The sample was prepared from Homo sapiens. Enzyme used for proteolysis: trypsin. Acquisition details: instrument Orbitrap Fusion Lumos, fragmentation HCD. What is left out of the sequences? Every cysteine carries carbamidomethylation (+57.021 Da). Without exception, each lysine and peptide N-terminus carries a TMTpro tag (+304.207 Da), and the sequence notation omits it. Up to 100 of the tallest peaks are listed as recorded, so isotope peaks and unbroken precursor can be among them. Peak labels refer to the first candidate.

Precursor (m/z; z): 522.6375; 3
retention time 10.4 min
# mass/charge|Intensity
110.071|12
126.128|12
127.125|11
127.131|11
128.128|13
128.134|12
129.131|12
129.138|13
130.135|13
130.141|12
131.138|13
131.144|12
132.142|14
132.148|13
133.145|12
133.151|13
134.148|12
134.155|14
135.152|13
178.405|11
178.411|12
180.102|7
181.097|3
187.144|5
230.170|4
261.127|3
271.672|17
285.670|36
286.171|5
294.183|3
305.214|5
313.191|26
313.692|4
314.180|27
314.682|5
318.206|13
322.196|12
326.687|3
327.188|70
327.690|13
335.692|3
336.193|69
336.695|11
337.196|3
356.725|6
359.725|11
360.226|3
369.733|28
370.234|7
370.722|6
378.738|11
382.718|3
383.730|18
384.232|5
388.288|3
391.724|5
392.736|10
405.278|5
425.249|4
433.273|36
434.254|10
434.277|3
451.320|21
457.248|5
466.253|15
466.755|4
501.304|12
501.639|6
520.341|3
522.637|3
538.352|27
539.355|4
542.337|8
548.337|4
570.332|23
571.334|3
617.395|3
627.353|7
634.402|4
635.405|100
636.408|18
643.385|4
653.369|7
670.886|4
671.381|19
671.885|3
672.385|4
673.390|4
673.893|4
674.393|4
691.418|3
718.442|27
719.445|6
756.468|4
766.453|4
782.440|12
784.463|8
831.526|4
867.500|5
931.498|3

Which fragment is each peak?
451.320 [y1 +K]; 538.352 [y2 +S]; 635.405 [y3 +P]; 318.206 [y3^2+]; 782.440 [y4 +M(+15.99)]; 391.724 [y4^2+]; 433.273 [b1 +Q]; 570.332 [b2 +H]; 285.670 [b2^2+]; 671.381 [b3 +T]; 336.193 [b3^2+]; 784.463 [b4 +I]; 392.736 [b4^2+]; 931.498 [b5 +M(+15.99)]; 466.253 [b5^2+]; 520.341 [y2-H2O]; 617.395 [y3-H2O]; 718.442 [y4-CH4SO]; 359.725 [y4-CH4SO^2+]; 382.718 [y4-H2O^2+]; 831.526 [y5-CH4SO]; 653.369 [b3-H2O]; 327.188 [b3-H2O^2+]; 766.453 [b4-H2O]; 383.730 [b4-H2O^2+]; 867.500 [b5-CH4SO]; 457.248 [b5-H2O^2+]; 405.278 [a1]; 542.337 [a2]; 643.385 [a3]; 756.468 [a4]; 501.304 [parent-CH4SO^3+]; 522.637 [parent^3+]; 261.127 [internal IM(+15.99)]; 110.071 [H immonium]; 305.214 [cleaved tag]; 126.128 [tag reporter]; 127.125 [tag reporter]; 127.131 [tag reporter]; 128.128 [tag reporter]; 128.134 [tag reporter]; 129.131 [tag reporter]; 129.138 [tag reporter]; 130.135 [tag reporter]; 130.141 [tag reporter]; 131.138 [tag reporter]; 131.144 [tag reporter]; 132.142 [tag reporter]; 132.148 [tag reporter]; 133.145 [tag reporter]; 133.151 [tag reporter]; 134.148 [tag reporter]; 134.155 [tag reporter]; 135.152 [tag reporter]; 286.171 [b2^2+ M+1]; 327.690 [b3-H2O^2+ M+1]; 336.695 [b3^2+ M+1]; 337.196 [b3^2+ M+2]; 360.226 [y4-CH4SO^2+ M+1]; 384.232 [b4-H2O^2+ M+1]; 434.277 [b1 M+1]; 466.755 [b5^2+ M+1]; 501.639 [parent-CH4SO^3+ M+1]; 539.355 [y2 M+1]; 571.334 [b2 M+1]; 636.408 [y3 M+1]; 672.385 [b3 M+1]; 673.390 [b3 M+2]; 719.445 [y4-CH4SO M+1]

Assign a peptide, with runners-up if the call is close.
QHTIM(+15.99)PSK
Estimated confidence: confident
Other candidates: n/a